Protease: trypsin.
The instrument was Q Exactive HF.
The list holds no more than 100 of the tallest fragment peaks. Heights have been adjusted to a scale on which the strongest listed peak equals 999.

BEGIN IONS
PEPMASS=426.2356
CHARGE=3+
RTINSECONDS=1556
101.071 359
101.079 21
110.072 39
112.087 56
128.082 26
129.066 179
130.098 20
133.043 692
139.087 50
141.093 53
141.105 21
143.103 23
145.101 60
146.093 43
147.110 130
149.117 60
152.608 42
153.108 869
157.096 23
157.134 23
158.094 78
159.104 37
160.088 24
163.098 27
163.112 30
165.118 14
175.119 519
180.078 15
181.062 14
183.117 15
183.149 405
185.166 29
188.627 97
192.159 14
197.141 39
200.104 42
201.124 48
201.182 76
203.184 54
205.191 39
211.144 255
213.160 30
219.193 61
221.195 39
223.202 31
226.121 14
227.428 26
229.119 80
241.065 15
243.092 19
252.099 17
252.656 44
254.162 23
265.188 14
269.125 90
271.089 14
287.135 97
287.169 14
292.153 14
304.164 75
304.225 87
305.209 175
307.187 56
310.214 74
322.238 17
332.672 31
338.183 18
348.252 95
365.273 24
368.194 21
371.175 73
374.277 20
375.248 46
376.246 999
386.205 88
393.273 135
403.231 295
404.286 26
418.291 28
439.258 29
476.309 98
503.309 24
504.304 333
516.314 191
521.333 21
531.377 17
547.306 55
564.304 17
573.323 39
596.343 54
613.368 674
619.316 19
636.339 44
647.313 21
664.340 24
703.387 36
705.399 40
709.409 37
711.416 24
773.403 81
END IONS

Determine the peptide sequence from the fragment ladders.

The precursor is at m/z 426.2356, its charge is 3+, and its neutral mass is 1275.685 Da.

y series | from C-terminus | start H2O + H+ (19.018):
y1 175.119: +156.101 = R
y2 304.164: +129.045 = E
y3 403.231: +99.067 = V
y4 516.314: +113.083 = L/I
y5 613.368: +97.054 = P
y6 773.403: +160.035 = C(+57.02)
Difference between MH+ and the last y ion: 503.29 = a gap that could be A + Q, after taking off the terminal +304.21

b series read N-terminus first; origin at a proton (1.007):
b1 376.246: +375.239 = A with the terminal +304.21
b2 504.304: +128.058 = Q
b3 664.340: +160.036 = C(+57.02)

So the match is (itraq8)-AQC(cam)PIVER, and its mass works out to 1275.691 Da. Note that the steps do not separate L from I.

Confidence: almost certain
Annotation:
imm. Q 101.071
imm. R-NH3 112.087
imm. C(cam) 133.043
y1-NH3 158.094
y1 175.119
y2-NH3 287.135
y2 304.164
y5(2+) 307.187
int(PIV) 310.214
a1 348.252
int(C(cam)PI) 371.175
b1 376.246
y3-NH3 386.205
y3 403.231
int(PIVE) 439.258
a2 476.309
b2 504.304
y4 516.314
y5-NH3 596.343
y5 613.368
a3 636.339
b3-NH3 647.313
b3 664.340
y6 773.403